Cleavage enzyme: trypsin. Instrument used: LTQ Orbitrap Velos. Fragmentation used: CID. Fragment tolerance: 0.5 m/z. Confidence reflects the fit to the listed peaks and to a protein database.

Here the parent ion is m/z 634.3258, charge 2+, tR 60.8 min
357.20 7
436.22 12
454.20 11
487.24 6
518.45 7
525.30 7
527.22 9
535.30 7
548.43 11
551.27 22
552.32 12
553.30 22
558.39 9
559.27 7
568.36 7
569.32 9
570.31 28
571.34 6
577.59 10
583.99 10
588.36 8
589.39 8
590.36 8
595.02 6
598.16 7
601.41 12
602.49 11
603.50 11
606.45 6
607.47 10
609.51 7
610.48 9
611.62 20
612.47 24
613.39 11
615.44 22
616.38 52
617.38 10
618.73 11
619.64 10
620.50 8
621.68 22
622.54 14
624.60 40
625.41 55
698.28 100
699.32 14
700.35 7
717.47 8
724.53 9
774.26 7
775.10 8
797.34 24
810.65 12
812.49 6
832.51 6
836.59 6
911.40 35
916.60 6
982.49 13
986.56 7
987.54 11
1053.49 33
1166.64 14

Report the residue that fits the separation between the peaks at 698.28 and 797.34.
The separation is 99.06, consistent with valine (V) at residue mass 99.07.

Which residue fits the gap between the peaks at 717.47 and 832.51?
It works out to 115.04, which fits aspartate (D) (residue mass 115.03).

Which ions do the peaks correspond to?
y3 +FNR = 436.22 | y4 +D = 551.27 | y5 +F = 698.28 | y6 +V = 797.34 | y7 +N = 911.40 | y8 +A = 982.49 | y9 +A = 1053.49 | y9^2 = 527.22 | b4 = 357.20 | b6 +NV = 570.31 | b7 +F = 717.47 | b8 +D = 832.51 | b5-17 = 454.20 | b6-17 = 553.30 | precursor-18^2 = 625.41 | b6 M+1 = 571.34

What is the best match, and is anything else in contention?
ITAANVFDFNR [almost certain]

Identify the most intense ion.
The peak at m/z 698.28 is assigned to y5, which represents the last 5 residues (FDFNR), charge 1+.